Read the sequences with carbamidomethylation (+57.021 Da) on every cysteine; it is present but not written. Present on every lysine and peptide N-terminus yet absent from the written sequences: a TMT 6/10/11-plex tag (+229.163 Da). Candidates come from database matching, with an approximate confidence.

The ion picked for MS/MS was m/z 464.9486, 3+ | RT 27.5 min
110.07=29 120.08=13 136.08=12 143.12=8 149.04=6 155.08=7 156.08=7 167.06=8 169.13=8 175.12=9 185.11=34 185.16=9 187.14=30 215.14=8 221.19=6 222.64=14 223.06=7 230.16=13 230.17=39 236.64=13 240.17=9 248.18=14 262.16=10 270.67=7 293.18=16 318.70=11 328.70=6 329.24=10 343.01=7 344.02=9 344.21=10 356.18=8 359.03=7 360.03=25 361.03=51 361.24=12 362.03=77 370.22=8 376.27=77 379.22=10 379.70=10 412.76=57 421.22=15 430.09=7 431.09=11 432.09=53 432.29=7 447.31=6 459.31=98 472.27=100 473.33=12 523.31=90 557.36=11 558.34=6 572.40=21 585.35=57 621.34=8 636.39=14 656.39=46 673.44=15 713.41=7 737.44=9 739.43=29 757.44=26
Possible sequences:
1) NQLATIM[+15.9949]K 99%
Modified residues: oxidation on M7
Chemical formula: C55[13C]8H111N13[15N]2O17S
Precursor mass error: +2.0 ppm
Backbone bonds with an ion: 7 of 7
Observed mass: 1391.824 Da
Explained peaks:
  376.27 y1
  523.31 y2
  262.16 y2++
  636.39 y3
  318.70 y3++
  737.44 y4
  344.21 b1
  472.27 b2
  585.35 b3
  656.39 b4
  757.44 b5
  459.31 y2-CH4SO
  230.16 y2-CH4SO++
  572.40 y3-CH4SO
  673.44 y4-CH4SO
  739.43 b5-H2O
  557.36 a3
  230.17 intact tag

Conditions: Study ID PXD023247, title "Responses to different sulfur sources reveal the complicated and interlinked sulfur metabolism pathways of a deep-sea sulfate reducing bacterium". The sample was obtained from Oceanidesulfovibrio marinus. Sample details: run type: fraction series; strain: CS1; material: cells. Digestion: trypsin. Fragmentation by HCD; spectra measured on Q Exactive Plus.